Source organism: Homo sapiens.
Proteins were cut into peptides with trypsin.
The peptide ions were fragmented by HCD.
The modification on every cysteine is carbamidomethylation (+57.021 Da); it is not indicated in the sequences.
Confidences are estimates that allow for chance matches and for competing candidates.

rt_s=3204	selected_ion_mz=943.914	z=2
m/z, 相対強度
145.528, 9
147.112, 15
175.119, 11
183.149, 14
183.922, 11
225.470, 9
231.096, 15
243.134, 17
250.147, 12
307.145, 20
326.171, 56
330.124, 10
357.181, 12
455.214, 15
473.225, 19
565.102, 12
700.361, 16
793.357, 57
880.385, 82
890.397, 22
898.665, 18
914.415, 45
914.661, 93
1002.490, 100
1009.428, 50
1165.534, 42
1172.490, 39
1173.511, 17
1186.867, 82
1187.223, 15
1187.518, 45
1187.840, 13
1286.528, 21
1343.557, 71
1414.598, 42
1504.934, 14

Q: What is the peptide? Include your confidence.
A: ETLEAGNYESPM(ox)ELCK (prob. 0.99)

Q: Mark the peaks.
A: 147.112 y1, 231.096 b2, 243.134 int(LE), 307.145 y2, 326.171 b3-H2O, 455.214 b4-H2O, 473.225 b4, 793.357 y6, 880.385 y7, 1009.428 y8, 1172.490 y9, 1173.511 b11-H2O, 1286.528 y10, 1343.557 y11, 1414.598 y12

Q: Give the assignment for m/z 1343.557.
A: That peak, m/z 1343.557, is y11: the last 11 residues (GNYESPMELCK), charge 1+.

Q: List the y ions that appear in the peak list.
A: y1, y2, y6, y7, y8, y9, y10, y11 and y12.

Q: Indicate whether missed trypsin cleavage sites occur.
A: Missed sites: 0.

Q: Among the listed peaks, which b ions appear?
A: b2 and b4.